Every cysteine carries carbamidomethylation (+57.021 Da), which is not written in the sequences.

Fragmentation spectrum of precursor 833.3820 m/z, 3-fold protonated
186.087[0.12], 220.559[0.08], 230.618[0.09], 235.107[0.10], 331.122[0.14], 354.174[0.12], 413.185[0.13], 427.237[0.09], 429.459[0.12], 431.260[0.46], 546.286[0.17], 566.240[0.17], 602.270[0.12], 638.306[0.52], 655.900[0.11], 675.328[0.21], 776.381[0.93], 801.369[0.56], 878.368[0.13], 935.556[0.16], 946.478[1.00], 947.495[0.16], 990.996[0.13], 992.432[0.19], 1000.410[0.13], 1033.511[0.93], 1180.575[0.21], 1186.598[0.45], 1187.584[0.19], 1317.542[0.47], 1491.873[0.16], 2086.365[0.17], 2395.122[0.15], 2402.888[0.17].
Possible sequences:
1) MGIQHAYSENADFSGLTEDNGLK at M+1 [90%]
Matched intensity: 69% | Source protein: Thyroxine-binding globulin (SERPINA7, P05543) | Position in protein: 323-345 | Order not fixed by the main ion series: M1-A6, S8-N10, A11-D12, G15-L16, N20-K23
Assignments:
186.087[0.12] (internal NA), 220.559[0.08] (?), 230.618[0.09] (?), 235.107[0.10] (internal AY), 331.122[0.14] (internal SEN), 354.174[0.12] (?), 413.185[0.13] (b(4)-NH3), 427.237[0.09] (?), 429.459[0.12] (?), 431.260[0.46] (y(4)), 546.286[0.17] (y(5)), 566.240[0.17] (b(10) 2+), 602.270[0.12] (?), 638.306[0.52] (b(6)), 655.900[0.11] (?), 675.328[0.21] (y(6)), 776.381[0.93] (y(7)), 801.369[0.56] (b(7)), 878.368[0.13] (?), 935.556[0.16] (?), 946.478[1.00] (y(9)), 947.495[0.16] (?), 990.996[0.13] (?), 992.432[0.19] (?), 1000.410[0.13] (b(9)-NH3), 1033.511[0.93] (y(10)), 1180.575[0.21] (y(11)), 1186.598[0.45] (?), 1187.584[0.19] (?), 1317.542[0.47] (b(12)), 1491.873[0.16] (?), 2086.365[0.17] (?), 2395.122[0.15] (?), 2402.888[0.17] (?).

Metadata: Sample: Homo sapiens. Recorded for this sample: material: urine; method: MStern blot, Q Exactive, 75 min gradient, DDA. The digesting enzyme was trypsin. The peptide ions were fragmented by HCD.